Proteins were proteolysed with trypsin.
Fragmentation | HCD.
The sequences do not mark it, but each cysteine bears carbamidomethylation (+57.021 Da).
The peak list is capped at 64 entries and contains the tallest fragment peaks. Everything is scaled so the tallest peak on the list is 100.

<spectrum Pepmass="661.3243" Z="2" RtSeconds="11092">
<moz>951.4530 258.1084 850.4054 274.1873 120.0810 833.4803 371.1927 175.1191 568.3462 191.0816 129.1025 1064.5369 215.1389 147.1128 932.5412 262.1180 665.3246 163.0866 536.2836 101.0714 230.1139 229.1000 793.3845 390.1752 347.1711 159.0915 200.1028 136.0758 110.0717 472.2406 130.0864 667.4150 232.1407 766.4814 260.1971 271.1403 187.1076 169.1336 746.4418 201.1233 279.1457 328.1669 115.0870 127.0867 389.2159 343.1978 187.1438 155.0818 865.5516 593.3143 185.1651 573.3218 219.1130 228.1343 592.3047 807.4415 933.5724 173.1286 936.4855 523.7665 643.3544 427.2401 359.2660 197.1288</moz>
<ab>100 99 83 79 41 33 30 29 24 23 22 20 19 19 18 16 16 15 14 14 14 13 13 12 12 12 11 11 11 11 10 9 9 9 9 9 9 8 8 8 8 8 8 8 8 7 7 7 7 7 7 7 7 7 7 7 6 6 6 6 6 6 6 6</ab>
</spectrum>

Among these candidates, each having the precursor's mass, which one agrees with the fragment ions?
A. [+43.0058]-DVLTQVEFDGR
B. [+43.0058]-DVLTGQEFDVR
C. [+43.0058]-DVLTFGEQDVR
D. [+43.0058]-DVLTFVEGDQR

B.

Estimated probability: 99%
Fragment ions:
- 101.0714: immonium Q
- 120.0810: immonium F
- 175.1191: y1+
- 187.1438: internal-LT-CO
- 197.1288: internal-LT-H2O
- 215.1389: internal-LT
- 230.1139: a2+
- 258.1084: b2+
- 274.1873: y2+
- 343.1978: a3+
- 371.1927: b3+
- 389.2159: y3+
- 472.2406: b4+
- 523.7665: y9-H2O++
- 536.2836: y4+
- 665.3246: y5+
- 793.3845: y6+
- 850.4054: y7+
- 951.4530: y8+
- 1064.5369: y9+